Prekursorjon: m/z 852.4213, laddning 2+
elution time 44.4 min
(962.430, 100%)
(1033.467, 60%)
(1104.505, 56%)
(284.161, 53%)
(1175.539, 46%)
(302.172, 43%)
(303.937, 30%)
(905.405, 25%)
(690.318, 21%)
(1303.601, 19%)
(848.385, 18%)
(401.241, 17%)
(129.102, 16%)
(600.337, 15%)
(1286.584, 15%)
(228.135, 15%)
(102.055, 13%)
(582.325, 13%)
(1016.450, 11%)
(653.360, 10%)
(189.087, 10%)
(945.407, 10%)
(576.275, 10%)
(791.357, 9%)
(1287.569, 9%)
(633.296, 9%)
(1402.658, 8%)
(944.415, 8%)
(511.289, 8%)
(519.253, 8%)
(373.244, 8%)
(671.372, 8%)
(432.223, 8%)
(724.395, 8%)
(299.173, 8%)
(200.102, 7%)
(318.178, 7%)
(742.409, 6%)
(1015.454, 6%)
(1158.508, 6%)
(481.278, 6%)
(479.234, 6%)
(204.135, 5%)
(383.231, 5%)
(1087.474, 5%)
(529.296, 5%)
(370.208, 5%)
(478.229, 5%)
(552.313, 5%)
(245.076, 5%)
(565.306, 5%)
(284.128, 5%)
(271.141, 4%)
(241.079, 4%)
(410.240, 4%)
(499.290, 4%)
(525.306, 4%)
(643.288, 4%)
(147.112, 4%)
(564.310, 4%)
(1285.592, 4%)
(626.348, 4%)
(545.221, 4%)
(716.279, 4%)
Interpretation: TSIVQAAAGGGTGGGSNNGK
P(correct): 99%
Also possible: nothing close
PTMs: none
Chemical formula: C67H114N24O28
Monoisotopic mass: 1702.8234 Da
Cleavages seen: 18 of 19
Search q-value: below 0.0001
Organism: Mus musculus
Peak identities:
962.430	y12
1033.467	y13
1104.505	y14
284.161	b3-H2O
1175.539	y15
302.172	b3
905.405	y11
690.318	y8
1303.601	y16
848.385	y10
401.241	b4
129.102	y1-H2O
600.337	b6
1286.584	y16-NH3
228.135	VQ internal
582.325	b6-H2O
1016.450	y13-NH3
653.360	b7-H2O
189.087	b2
945.407	y12-NH3
576.275	y6
791.357	y9
633.296	y7
1402.658	y17
944.415	y12-H2O
511.289	b5-H2O
519.253	y5
373.244	a4
671.372	b7
432.223	y4
724.395	b8-H2O
299.173	VQA internal
200.102	QA internal
318.178	y3
742.409	b8
1015.454	y13-H2O
1158.508	y15-NH3
204.135	y2
383.231	b4-H2O
1087.474	y14-NH3
529.296	b5
370.208	VQAA internal
271.141	QAA internal
147.112	y1
1285.592	y16-H2O

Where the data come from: The sample was prepared from Mus musculus. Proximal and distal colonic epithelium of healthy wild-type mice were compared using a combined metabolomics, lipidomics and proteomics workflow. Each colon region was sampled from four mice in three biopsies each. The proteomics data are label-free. The sample: genotype: wild type; health: healthy. Digestion was done with trypsin. Instrument: Q Exactive HF-X (fragmentation by HCD).